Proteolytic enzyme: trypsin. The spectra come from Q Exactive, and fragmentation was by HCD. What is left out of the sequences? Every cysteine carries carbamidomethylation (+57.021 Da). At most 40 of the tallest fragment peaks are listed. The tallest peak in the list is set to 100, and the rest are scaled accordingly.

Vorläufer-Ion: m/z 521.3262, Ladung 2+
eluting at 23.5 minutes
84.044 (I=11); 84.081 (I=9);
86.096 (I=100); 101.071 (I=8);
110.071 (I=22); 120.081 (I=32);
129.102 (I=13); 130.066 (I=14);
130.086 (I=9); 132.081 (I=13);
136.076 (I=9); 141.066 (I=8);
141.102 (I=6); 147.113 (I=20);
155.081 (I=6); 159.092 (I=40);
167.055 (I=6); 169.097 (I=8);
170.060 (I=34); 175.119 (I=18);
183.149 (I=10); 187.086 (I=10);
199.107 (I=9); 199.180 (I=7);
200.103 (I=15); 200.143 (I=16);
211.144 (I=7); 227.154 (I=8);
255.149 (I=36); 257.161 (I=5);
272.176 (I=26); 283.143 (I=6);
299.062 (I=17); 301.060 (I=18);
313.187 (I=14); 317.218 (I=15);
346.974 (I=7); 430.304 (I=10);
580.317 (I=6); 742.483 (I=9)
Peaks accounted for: 147.113: y1 +K, 317.218: y3 +GL, 430.304: y4 +L, 742.483: y7 +AQI, 129.102: y1-H2O, 130.086: y1-NH3, 272.176: a2, 313.187: int(LAQ), 84.044: imm Q-NH3, 84.081: imm K-NH3, 86.096: imm L/I, 101.071: imm Q, 159.092: imm W
Proposed sequence: WLAQILGLK, probability 99%
Bonds covered: 4 of 8
Observed mass: 1040.638 Da
Order not fixed by the main ion series: W1-L2, A3-I5, G7-L8